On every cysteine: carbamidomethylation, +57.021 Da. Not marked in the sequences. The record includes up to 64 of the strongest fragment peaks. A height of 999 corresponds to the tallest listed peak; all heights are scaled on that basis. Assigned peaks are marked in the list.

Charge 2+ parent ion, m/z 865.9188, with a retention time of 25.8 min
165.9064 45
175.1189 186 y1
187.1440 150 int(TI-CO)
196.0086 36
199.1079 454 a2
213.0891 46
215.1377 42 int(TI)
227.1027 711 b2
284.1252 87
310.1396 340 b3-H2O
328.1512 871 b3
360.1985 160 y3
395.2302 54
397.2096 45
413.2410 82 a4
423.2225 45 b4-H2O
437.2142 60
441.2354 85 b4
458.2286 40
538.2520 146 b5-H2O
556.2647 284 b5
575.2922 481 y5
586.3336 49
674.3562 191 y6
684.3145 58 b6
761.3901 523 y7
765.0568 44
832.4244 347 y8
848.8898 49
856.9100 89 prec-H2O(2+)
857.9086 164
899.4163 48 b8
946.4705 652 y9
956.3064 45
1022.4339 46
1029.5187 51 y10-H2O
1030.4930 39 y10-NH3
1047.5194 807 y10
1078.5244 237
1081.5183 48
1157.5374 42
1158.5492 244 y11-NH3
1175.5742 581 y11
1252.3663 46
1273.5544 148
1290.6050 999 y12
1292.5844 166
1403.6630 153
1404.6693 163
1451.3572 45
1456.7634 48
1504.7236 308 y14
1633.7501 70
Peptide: PETIDQTNASVSQGQR
Confidence in the match: very high
Mods: none | Formula: C69H115N23O29 | Calculated monoisotopic mass: 1729.8231 Da | Precursor mass error: -0.0 ppm | Explained intensity: 82% | Observed mass: 1729.823 Da

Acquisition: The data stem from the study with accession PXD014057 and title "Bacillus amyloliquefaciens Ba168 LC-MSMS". Biological source: Bacillus amyloliquefaciens. Experimental condition: strain: Ba168 (CGMCC 6462); material: culture supernatant proteins; medium: inorganic nitrogen medium (glucose, ammonium sulfate); time: 72 h; extract: ammonium sulfate precipitate, tryptic digest. Proteins were digested with trypsin. Instrument | Q Exactive.